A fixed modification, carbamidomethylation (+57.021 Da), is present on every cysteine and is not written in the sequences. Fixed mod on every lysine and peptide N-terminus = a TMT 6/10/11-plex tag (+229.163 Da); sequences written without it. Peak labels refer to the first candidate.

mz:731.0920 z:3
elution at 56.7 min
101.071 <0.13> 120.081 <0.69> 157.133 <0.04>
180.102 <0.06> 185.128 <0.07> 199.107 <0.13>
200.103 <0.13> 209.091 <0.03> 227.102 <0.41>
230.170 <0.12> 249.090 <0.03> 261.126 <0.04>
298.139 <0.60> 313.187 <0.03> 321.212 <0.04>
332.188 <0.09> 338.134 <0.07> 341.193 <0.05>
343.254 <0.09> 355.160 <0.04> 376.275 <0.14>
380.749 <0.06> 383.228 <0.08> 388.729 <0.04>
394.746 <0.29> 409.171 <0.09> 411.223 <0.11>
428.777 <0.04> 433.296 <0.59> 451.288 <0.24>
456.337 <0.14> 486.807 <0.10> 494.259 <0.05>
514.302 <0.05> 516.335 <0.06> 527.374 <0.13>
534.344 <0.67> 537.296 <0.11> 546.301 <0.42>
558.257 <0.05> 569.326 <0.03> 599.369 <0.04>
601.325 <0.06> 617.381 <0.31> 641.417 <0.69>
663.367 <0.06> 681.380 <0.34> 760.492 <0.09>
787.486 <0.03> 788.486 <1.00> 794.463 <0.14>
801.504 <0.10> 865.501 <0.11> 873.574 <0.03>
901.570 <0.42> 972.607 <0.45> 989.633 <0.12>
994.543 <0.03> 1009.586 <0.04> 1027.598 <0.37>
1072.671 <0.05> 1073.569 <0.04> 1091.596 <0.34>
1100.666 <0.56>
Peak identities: 376.28 y(1) +K, 433.30 y(2) +G, 534.34 y(3) +T, 681.38 y(4) +M[Oxidation], 341.19 y(4)^2+, 794.46 y(5) +L, 865.50 y(6) +A, 994.54 y(7) +E, 1091.60 y(8) +P, 546.30 y(8)^2+, 343.25 b(1) +L, 456.34 b(2) +L, 527.37 b(3) +A, 641.42 b(4) +N, 788.49 b(5) +F, 901.57 b(6) +L, 972.61 b(7) +A, 1100.67 b(8) +Q, 516.34 y(3)-H2O, 617.38 y(4)-CH4SO, 663.37 y(4)-H2O, 332.19 y(4)-H2O^2+, 388.73 y(5)-H2O^2+, 801.50 y(6)-CH4SO, 1027.60 y(8)-CH4SO, 514.30 y(8)-CH4SO^2+, 537.30 y(8)-H2O^2+, 601.33 y(9)-H2O^2+, 760.49 a(5), 873.57 a(6), 1072.67 a(8), 157.13 LA-CO internal, 185.13 LA internal, 199.11 PE-CO internal, 200.10 AQ internal, 209.09 PE-H2O internal, 227.10 PE internal, 249.09 M[Oxidation]T internal, 261.13 LM[Oxidation] internal, 298.14 PEA internal, 313.19 LAQ internal, 355.16 QPE internal, 411.22 PEAL internal, 558.26 PEALM[Oxidation] internal, 101.07 immonium Q, 120.08 immonium F, 230.17 intact tag
Sequences that fit:
* LLANFLAQPEALM[Oxidation]TGK [0.99]
Modified residues: oxidation on M13
Chemical formula: C94[13C]8H169N21[15N]2O27S
Monoisotopic mass: 2190.2488 Da
Intensity explained: 88%
Protein: Glucose-6-phosphate isomerase (pgi, A0ABX6NKC6)
Position in protein: 421-436
Measured neutral mass: 2190.254 Da
Order not shown by the fragments: none

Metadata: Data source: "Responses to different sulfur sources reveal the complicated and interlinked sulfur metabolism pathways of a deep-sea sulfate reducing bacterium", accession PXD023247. Sampled organism(s): Oceanidesulfovibrio marinus. Sample conditions: run type: fraction series; strain: CS1; material: cells. The protease used was trypsin. Measured on Q Exactive Plus (HCD).